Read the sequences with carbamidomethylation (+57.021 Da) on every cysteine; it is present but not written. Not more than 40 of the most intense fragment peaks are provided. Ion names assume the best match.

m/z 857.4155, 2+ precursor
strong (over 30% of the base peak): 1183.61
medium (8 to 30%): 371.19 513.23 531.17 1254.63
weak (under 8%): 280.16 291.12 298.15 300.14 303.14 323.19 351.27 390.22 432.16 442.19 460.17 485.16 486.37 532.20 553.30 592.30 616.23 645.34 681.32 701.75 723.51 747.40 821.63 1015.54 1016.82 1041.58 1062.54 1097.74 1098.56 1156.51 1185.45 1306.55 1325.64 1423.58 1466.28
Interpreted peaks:
291.12 → y3 +SGK
390.22 → y4 +V
553.30 → y5 +Y
723.51 → y7 +AV
1015.54 → y9 +YE
1183.61 → y11 +PA
1254.63 → y12 +A
1325.64 → y13 +A
460.17 → b4
531.17 → b5 +A
1062.54 → b10
1423.58 → b13 +VYV
371.19 → b3-H2O
442.19 → b4-H2O
513.23 → b5-H2O
681.32 → b7-H2O
1306.55 → b12-H2O
432.16 → a4
532.20 → b5 iso1
First choice: EVCAAPAYEAVYVSGK (confidence 99%)
Chemical formula: C76H116N18O25S
Monoisotopic mass: 1712.8080 Da
Intensity explained: 79%
Bonds covered: 9 of 15
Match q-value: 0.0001
Precursor neutral mass: 1712.816 Da

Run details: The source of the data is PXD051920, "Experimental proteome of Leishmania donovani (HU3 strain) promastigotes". In terms of species, the sample is from Leishmania donovani. Experimental condition: strain: HU3; material: promastigote cells; time: mid-logarithmic growth phase; medium: RPMI with 10% fetal bovine serum and hemin. Digestion: trypsin. Instrument used: LTQ Orbitrap Velos. MS2 resolution: low (0.5 m/z tolerance).